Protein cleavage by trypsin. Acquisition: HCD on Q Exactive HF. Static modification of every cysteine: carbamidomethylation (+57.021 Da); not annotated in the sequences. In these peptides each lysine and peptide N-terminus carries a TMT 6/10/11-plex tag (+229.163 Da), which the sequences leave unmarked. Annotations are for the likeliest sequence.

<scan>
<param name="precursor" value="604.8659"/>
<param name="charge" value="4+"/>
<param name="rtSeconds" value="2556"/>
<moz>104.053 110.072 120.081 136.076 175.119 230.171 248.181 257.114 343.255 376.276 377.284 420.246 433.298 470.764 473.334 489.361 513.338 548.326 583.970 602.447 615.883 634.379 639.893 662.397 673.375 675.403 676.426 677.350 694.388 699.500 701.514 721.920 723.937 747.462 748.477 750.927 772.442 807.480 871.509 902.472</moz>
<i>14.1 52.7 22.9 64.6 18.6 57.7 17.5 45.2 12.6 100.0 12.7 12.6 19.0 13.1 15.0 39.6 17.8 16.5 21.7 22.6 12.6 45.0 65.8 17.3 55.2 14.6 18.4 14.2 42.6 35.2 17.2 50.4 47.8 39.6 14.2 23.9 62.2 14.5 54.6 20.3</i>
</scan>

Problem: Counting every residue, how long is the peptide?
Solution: It contains 18 residues.

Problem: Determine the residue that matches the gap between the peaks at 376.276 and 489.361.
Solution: It works out to 113.085, which fits leucine or isoleucine (L/I) (residue mass 113.084).

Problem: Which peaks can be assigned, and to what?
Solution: y1 = 376.28 | y2 = 489.36 | y3 = 602.45 | y4 = 701.51 | y9²⁺ = 639.89 | y10²⁺ = 675.40 | y11²⁺ = 723.94 | b1 = 343.26 | b4 = 673.38 | b5 = 772.44 | b6 = 871.51 | Imm-H = 110.07 | intact tag = 230.17

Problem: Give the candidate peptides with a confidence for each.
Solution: LQSDVVVPAPQSHQVLIK (0.99)

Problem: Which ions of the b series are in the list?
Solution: b1, b4, b5 and b6.

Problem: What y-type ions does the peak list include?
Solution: y1, y2, y3, y4, y9, y10 and y11.

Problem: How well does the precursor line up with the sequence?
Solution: By calculation the m/z is 604.8637, which means an error of +3.7 ppm.